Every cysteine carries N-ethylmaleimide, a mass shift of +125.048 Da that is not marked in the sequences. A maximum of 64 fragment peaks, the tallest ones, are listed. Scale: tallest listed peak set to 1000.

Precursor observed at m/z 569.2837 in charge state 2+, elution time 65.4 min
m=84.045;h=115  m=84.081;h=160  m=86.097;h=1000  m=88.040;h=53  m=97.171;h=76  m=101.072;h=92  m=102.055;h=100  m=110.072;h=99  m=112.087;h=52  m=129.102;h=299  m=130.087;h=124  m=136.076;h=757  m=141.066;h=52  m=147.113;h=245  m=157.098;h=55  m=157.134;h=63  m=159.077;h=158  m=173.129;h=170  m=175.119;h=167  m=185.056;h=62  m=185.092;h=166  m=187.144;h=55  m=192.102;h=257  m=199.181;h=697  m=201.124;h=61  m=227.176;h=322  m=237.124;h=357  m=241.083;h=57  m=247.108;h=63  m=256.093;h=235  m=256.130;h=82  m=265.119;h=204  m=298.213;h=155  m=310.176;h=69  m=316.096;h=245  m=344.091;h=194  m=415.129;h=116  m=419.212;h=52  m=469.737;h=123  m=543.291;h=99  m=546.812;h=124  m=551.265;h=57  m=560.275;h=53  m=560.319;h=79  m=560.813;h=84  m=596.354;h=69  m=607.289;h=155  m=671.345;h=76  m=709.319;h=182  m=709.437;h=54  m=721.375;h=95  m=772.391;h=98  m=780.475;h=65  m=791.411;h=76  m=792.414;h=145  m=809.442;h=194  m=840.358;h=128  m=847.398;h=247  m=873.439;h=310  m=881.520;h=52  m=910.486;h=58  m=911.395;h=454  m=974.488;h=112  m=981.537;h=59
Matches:
1) LIAMGTM[+15.9949]EQK (strong)
Formula: C47H84N12O16S2
Monoisotopic mass: 1136.5570 Da
Mass error: -3.6 ppm
Share of listed intensity explained: 41%
Bonds covered: 4 of 9
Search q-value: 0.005
Protein match: Transcriptional regulator ATRX homolog (XNP, Q9GQN5)
Organism: Drosophila melanogaster
Observed mass: 1136.553 Da
Residues the ladder does not order: G5-Q9
Explained peaks:
m=84.045;h=115 [imm E-H2O]  m=84.081;h=160 [imm K-NH3]  m=86.097;h=1000 [imm L/I]  m=88.040;h=53 [unassigned]  m=97.171;h=76 [unassigned]  m=101.072;h=92 [imm Q]  m=102.055;h=100 [imm E]  m=110.072;h=99 [unassigned]  m=112.087;h=52 [unassigned]  m=129.102;h=299 [y1-H2O]  m=130.087;h=124 [y1-NH3]  m=136.076;h=757 [unassigned]  m=141.066;h=52 [unassigned]  m=147.113;h=245 [y1]  m=157.098;h=55 [unassigned]  m=157.134;h=63 [unassigned]  m=159.077;h=158 [unassigned]  m=173.129;h=170 [unassigned]  m=175.119;h=167 [unassigned]  m=185.056;h=62 [unassigned]  m=185.092;h=166 [unassigned]  m=187.144;h=55 [unassigned]  m=192.102;h=257 [unassigned]  m=199.181;h=697 [a2]  m=201.124;h=61 [unassigned]  m=227.176;h=322 [b2]  m=237.124;h=357 [unassigned]  m=241.083;h=57 [unassigned]  m=247.108;h=63 [unassigned]  m=256.093;h=235 [unassigned]  m=256.130;h=82 [unassigned]  m=265.119;h=204 [unassigned]  m=298.213;h=155 [b3]  m=310.176;h=69 [unassigned]  m=316.096;h=245 [unassigned]  m=344.091;h=194 [unassigned]  m=415.129;h=116 [unassigned]  m=419.212;h=52 [unassigned]  m=469.737;h=123 [unassigned]  m=543.291;h=99 [unassigned]  m=546.812;h=124 [unassigned]  m=551.265;h=57 [unassigned]  m=560.275;h=53 [unassigned]  m=560.319;h=79 [unassigned]  m=560.813;h=84 [unassigned]  m=596.354;h=69 [unassigned]  m=607.289;h=155 [unassigned]  m=671.345;h=76 [unassigned]  m=709.319;h=182 [y6]  m=709.437;h=54 [unassigned]  m=721.375;h=95 [unassigned]  m=772.391;h=98 [unassigned]  m=780.475;h=65 [unassigned]  m=791.411;h=76 [unassigned]  m=792.414;h=145 [unassigned]  m=809.442;h=194 [unassigned]  m=840.358;h=128 [y7]  m=847.398;h=247 [y8-CH4SO]  m=873.439;h=310 [unassigned]  m=881.520;h=52 [unassigned]  m=910.486;h=58 [unassigned]  m=911.395;h=454 [y8]  m=974.488;h=112 [unassigned]  m=981.537;h=59 [unassigned]

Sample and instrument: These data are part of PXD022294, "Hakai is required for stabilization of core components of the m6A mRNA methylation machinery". Sampled organism(s): Drosophila melanogaster. Conditions of this sample: strain: S2R+; material: cells; genotype: control knockdown (lacZ dsRNA). Proteins were subjected to digestion with trypsin. The measurements used Q Exactive Plus as the mass spectrometer and HCD for fragmentation.